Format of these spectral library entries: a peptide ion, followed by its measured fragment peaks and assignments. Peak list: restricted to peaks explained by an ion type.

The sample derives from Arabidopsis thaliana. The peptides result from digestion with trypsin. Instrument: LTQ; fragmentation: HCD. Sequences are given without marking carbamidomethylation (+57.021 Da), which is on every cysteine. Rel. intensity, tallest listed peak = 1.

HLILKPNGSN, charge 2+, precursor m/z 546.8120
110.071 1.000 imm. H | 133.061 0.220 y1+ | 212.102 0.098 int(PN) | 223.155 0.806 a2+ | 226.154 0.088 int(KP)
242.185 0.074 int(LK) | 251.150 0.932 b2+ | 346.223 0.196 b3-H2O+ | 356.156 0.044 int(PNGS) | 364.233 0.199 b3+
470.198 0.052 y5-H2O+ | 471.183 0.147 y5-NH3+ | 477.317 0.080 b4+ | 488.209 0.565 y5+ | 538.303 0.130 precursor-NH3++
616.302 0.120 y6+ | 729.388 0.116 y7+ | 825.446 0.082 y8-NH3+ | 842.471 0.296 y8+ | 955.555 0.100 y9+
Confidence: near certain

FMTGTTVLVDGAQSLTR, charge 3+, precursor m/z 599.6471
101.071 0.141 imm. Q | 104.053 0.363 imm. M | 120.081 0.751 imm. F | 175.119 0.350 y1+ | 251.120 0.372 a2+
276.165 0.209 y2+ | 312.228 0.622 int(VLV) | 476.282 0.493 y4+ | 604.341 0.453 y5+ | 675.374 0.154 y6+
720.338 0.235 b7-H2O+ | 732.398 0.723 y7+ | 833.425 0.161 b8-H2O+ | 847.424 1.000 y8+ | 946.490 0.313 y9+
1059.569 0.139 y10+
Confidence: near certain

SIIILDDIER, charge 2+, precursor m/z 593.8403
173.128 1.000 a2+ | 175.119 0.293 y1+ | 201.123 0.793 b2+ | 314.207 0.395 b3+ | 417.247 0.126 y3+
532.272 0.164 y4+ | 647.297 0.283 y5+ | 760.382 0.639 y6+ | 873.467 0.507 y7+ | 986.551 0.346 y8+
Confidence: near certain